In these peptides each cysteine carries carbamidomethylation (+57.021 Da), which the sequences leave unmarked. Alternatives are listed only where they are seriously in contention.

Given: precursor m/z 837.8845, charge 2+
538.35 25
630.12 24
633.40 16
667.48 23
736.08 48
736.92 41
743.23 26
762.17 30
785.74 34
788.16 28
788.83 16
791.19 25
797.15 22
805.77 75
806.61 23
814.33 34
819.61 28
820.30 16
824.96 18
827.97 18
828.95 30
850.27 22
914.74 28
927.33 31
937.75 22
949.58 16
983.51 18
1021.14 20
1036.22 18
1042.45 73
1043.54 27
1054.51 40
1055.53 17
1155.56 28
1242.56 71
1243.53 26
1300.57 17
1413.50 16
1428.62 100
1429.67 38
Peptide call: VM(+15.99)GESLDLM(+15.99)EYIDK
Probability correct: 0.99
Close rivals: none close
Mods: oxidation on M2 and oxidation on M9; Monoisotopic mass: 1673.7528 Da; Error: +1.0 ppm; Share of listed intensity explained: 47%; Bonds covered: 11 of 13; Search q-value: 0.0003; Protein's organism: Ceratopteris richardii; Precursor neutral mass: 1673.754 Da; Residues whose order the peaks leave open: G3-E4, D13-K14
Explained peaks:
1428.62,y_12+
1042.45,y_8+
1242.56,y_10+
1429.67,y_12+ isotope
814.33,y_6+
927.33,y_7+
828.95,prec-H2O++
1155.56,y_9+
1043.54,y_8+ isotope
1243.53,y_10+ isotope
538.35,y_4+
667.48,y_5+
1300.57,b_11+
633.40,b_6+
788.83,y_13++
1413.50,b_12+

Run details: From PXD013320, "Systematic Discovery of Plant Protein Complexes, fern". The sample under study is from Ceratopteris richardii. The proteins had been digested by trypsin. Data were collected on Orbitrap Fusion. Fragment m/z values are accurate only to about 0.5.